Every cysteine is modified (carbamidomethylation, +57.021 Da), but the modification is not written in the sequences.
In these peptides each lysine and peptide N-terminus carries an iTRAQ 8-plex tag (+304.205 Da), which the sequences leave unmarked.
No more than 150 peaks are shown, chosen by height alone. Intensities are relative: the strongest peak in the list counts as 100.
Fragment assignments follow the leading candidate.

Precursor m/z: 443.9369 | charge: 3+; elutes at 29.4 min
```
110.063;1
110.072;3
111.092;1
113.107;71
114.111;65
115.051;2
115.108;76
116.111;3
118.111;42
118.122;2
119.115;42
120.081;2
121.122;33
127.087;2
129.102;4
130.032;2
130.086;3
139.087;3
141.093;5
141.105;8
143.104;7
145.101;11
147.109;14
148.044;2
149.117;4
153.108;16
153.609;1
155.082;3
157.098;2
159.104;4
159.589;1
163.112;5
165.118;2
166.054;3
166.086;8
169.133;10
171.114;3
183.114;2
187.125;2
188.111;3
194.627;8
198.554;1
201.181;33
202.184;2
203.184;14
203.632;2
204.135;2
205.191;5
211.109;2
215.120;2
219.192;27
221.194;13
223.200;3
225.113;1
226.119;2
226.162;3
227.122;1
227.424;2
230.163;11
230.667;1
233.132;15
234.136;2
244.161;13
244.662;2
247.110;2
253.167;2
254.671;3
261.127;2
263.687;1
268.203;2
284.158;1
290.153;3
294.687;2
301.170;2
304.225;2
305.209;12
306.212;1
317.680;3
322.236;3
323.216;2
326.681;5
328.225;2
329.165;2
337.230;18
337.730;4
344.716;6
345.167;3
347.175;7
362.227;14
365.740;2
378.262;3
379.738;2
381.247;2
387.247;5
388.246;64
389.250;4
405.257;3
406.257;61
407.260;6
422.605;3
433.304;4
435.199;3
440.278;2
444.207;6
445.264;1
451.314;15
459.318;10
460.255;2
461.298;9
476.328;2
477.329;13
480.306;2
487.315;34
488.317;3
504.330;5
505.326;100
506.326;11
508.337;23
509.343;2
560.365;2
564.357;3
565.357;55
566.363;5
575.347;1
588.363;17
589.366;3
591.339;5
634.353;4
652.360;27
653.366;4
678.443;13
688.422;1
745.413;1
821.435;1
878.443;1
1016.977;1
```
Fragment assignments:
505.33  b2
115.11  reporter
113.11  reporter
114.11  reporter
406.26  b1
565.36  y3
118.11  reporter
119.12  reporter
487.32  b2-18
121.12  reporter
652.36  b3
508.34  y2
588.36  b3-64
451.31  y1
678.44  y4
477.33  a2
305.21  intact tag
506.33  b2 M+1
407.26  b1 M+1
566.36  y3 M+1
653.37  b3 M+1
433.30  y1-18
634.35  b3-18
488.32  b2-18 M+1
422.61  parent-64^3
378.26  a1
254.67  y2^2
226.16  y1^2
116.11  reporter
589.37  b3-64 M+1
509.34  y2 M+1
118.12  reporter
306.21  intact tag M+1
First choice: TVM(ox)IGGK
Probability: 99%
Other possibilities: none
PTMs: oxidation on M3
Chemical formula: C44[13C]14H104N14[15N]2O16S
Calculated mass: 1328.7947 Da
Bond coverage: 6 of 6
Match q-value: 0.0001
Observed mass: 1328.789 Da
Residues the ladder does not order: none

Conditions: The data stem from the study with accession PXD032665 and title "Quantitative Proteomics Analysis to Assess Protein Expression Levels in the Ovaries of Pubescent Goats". The sample was taken from Capra hircus. Peptides were generated by digestion with trypsin. Analysis was carried out on Q Exactive HF.